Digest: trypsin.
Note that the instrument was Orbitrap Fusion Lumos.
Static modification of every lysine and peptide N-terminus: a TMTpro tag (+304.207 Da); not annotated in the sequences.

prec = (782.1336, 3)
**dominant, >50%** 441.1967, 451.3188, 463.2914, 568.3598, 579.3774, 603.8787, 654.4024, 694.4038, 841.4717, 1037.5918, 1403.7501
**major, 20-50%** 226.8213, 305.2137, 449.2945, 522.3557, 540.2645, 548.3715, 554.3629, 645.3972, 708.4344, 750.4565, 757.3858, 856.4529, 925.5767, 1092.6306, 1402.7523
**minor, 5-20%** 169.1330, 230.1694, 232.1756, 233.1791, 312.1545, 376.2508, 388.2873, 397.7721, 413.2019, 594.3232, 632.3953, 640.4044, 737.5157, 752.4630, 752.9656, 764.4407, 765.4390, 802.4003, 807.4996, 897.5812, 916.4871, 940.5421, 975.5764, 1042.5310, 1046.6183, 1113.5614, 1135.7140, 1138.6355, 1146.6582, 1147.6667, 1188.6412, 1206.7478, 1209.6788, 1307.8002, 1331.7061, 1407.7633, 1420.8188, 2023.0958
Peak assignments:
- cleaved tag, 305.2137
- b2++, 397.7721
- y1, 451.3188
- b3++, 463.2914
- y2, 522.3557
- b5++, 568.3598
- y3, 579.3774
- b6++, 603.8787
- b7-H2O++, 645.3972
- b7++, 654.4024
- y4, 694.4038
- b1, 737.5157
- b9++, 752.4630
- b9++ isotope, 752.9656
- y5, 841.4717
- a3, 897.5812
- b3, 925.5767
- y6, 940.5421
- y7, 1037.5918
- b5, 1135.7140
- y8, 1138.6355
- b6, 1206.7478
- y9, 1209.6788
- b7, 1307.8002
ID: KGMPIATPVFDGAK
Posterior probability: 99%
Other candidates: none
Elemental formula: C89[13C]21H181N19[15N]6O27S | Calculated monoisotopic mass: 2343.3806 Da | Matched intensity: 53% | Neutral mass: 2343.379 Da | Order not shown by the fragments: P4-I5